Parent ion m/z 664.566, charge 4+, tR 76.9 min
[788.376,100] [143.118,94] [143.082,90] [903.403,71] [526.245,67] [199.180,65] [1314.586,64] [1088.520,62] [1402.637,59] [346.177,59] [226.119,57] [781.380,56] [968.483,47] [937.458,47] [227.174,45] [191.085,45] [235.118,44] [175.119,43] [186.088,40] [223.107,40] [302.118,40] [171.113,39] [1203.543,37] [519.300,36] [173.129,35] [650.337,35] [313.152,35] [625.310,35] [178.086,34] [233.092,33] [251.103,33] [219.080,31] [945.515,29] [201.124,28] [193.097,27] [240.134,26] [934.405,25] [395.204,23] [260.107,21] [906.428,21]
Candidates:
#1 AVANVEMWDKEDEAVPHELLCEK (confidence 60%)
Observed mass: 2654.235 Da
Explained peaks: 143.118 is a2; 968.483 is y8; 171.113 is b2; 625.310 is y11-H2O++

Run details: The sample under study is from Priestia megaterium NBRC 15308 = ATCC 14581. Experimental condition: strain: NBRC 15308 (ATCC 14581). The enzyme used for digestion was trypsin. MS used: Q Exactive.